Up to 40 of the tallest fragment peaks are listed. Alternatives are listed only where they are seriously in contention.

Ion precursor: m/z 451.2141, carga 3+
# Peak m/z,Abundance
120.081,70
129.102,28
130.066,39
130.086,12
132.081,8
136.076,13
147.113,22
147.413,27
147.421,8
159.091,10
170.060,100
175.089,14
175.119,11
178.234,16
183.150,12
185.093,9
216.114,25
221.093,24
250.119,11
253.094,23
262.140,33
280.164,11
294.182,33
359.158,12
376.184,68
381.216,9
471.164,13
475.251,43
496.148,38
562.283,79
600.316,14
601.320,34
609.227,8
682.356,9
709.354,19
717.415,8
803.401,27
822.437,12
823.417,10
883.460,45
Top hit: NYDHLFSVNDK, 99%
PTMs: none
Elemental formula: C60H86N16O20
Mass error: +0.0 ppm
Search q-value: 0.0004
Taxon: Trichoplusia ni
Measured neutral mass: 1350.620 Da
Interpreted peaks:
* 120.081 = Imm-F
* 129.102 = y1-H2O+
* 130.086 = y1-NH3+
* 136.076 = Imm-Y
* 147.113 = y1+
* 250.119 = a2+
* 262.140 = y2+
* 359.158 = y3-NH3+
* 376.184 = y3+
* 475.251 = y4+
* 562.283 = y5+
* 709.354 = y6+
* 822.437 = y7+

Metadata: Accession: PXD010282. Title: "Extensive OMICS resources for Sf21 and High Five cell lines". Species in the dataset: Spodoptera frugiperda and Trichoplusia ni. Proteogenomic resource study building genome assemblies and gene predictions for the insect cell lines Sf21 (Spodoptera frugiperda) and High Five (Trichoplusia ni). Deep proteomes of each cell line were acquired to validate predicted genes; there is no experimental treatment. Sample details: strain: High Five; material: cells; extract: tryptic peptides, high pH reversed-phase prefractionated; method: MaxQuant Andromeda peak list, HCD FTMS. Digested with trypsin. Processing: isotope clusters collapsed and converted to charge 1; other peaks left as measured.